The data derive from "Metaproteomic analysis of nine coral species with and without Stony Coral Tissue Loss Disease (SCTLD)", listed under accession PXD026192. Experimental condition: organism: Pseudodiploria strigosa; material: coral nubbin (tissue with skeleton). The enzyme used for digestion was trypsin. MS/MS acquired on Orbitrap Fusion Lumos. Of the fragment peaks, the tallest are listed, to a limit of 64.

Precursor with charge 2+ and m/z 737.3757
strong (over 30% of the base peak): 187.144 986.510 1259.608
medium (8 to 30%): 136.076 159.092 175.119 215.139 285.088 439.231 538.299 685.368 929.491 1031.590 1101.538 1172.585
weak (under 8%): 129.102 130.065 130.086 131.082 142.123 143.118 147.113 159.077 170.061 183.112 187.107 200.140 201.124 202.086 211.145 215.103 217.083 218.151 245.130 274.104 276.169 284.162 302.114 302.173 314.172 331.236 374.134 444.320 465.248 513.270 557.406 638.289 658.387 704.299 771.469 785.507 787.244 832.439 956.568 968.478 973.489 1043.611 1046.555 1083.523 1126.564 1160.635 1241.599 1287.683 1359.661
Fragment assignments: [(175.12, "y1 +R"), (276.17, "y2 +T"), (439.23, "y3 +Y"), (538.30, "y4 +V"), (685.37, "y5 +F"), (832.44, "y6 +F"), (929.49, "y7 +P"), (465.25, "y7++"), (986.51, "y8 +G"), (1101.54, "y9 +D"), (1172.59, "y10 +A"), (1259.61, "y11 +S"), (215.14, "b2 +TI"), (302.17, "b3 +S"), (1083.52, "y9-H2O"), (1241.60, "y11-H2O"), (284.16, "b3-H2O"), (187.14, "a2"), (131.08, "internal SA-CO"), (159.08, "internal SA"), (183.11, "internal IS-H2O"), (201.12, "internal IS"), (245.13, "internal PF"), (274.10, "internal SAD"), (136.08, "imm. Y")]
Call: TISADGPFFVYTR - 0.99
Modifications: none | Share of listed intensity explained: 72% | Specificity: one end was not made by the enzyme